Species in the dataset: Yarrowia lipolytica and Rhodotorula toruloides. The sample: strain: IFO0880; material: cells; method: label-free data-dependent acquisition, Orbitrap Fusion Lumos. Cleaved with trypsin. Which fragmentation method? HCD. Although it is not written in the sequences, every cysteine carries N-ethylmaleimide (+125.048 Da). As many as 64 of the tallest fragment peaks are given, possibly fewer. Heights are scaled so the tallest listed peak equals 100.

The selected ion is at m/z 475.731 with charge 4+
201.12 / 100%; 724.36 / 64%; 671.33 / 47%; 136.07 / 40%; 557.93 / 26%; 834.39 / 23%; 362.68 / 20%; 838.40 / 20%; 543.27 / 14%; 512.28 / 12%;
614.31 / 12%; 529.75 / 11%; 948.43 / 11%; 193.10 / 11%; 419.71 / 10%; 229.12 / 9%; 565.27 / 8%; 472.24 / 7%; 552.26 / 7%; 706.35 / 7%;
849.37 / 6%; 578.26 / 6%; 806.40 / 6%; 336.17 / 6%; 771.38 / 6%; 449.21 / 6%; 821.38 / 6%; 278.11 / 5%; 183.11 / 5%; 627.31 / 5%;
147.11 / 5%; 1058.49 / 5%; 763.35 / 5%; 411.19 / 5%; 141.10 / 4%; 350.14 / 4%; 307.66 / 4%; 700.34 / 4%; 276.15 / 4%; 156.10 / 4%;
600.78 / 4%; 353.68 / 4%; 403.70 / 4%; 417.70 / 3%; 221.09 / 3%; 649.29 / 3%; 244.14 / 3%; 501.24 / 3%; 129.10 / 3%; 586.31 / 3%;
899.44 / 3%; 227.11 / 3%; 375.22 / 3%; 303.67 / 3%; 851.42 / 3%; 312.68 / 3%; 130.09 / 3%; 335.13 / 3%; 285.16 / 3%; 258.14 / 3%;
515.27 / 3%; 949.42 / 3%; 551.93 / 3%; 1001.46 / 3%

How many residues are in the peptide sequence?
17 residues.

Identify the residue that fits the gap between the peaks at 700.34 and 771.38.
The distance between the peaks is 71.04, which fits the residue mass of alanine (A), 71.04.

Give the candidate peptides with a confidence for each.
DLSRPMAAGYNPDHVEK (99%)

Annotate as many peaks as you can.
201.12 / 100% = a2+; 724.36 / 64% = y6+; 671.33 / 47% = ?; 136.07 / 40% = imm(Y); 557.93 / 26% = y15+++; 834.39 / 23% = ?; 362.68 / 20% = y6++; 838.40 / 20% = y7+; 543.27 / 14% = ?; 512.28 / 12% = y4+;
614.31 / 12% = ?; 529.75 / 11% = y9++; 948.43 / 11% = ?; 193.10 / 11% = internal GY-CO; 419.71 / 10% = y7++; 229.12 / 9% = b2+; 565.27 / 8% = y10++; 472.24 / 7% = ?; 552.26 / 7% = ?; 706.35 / 7% = y6-H2O+;
849.37 / 6% = ?; 578.26 / 6% = internal PDHVE; 806.40 / 6% = ?; 336.17 / 6% = ?; 771.38 / 6% = b7+; 449.21 / 6% = internal PDHV; 821.38 / 6% = y7-NH3+; 278.11 / 5% = internal YN; 183.11 / 5% = ?; 627.31 / 5% = y5+;
147.11 / 5% = y1+; 1058.49 / 5% = y9+; 763.35 / 5% = b14++; 411.19 / 5% = y7-NH3++; 141.10 / 4% = ?; 350.14 / 4% = internal PDH; 307.66 / 4% = ?; 700.34 / 4% = b6+; 276.15 / 4% = y2+; 156.10 / 4% = ?;
600.78 / 4% = y11++; 353.68 / 4% = y6-H2O++; 403.70 / 4% = ?; 417.70 / 3% = ?; 221.09 / 3% = internal GY; 649.29 / 3% = ?; 244.14 / 3% = internal SR; 501.24 / 3% = y8++; 129.10 / 3% = y1-H2O+; 586.31 / 3% = ?;
899.44 / 3% = b9+; 227.11 / 3% = ?; 375.22 / 3% = y3+; 303.67 / 3% = ?; 851.42 / 3% = ?; 312.68 / 3% = ?; 130.09 / 3% = y1-NH3+; 335.13 / 3% = internal GYN; 285.16 / 3% = b5++; 258.14 / 3% = y2-H2O+;
515.27 / 3% = ?; 949.42 / 3% = ?; 551.93 / 3% = ?; 1001.46 / 3% = y8+

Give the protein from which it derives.
Valine--tRNA ligase, mitochondrial (AAT19DRAFT_16528, A0A2T0A3L0, Rhodotorula toruloides), residues 134 to 150 (shared; other genes: 2).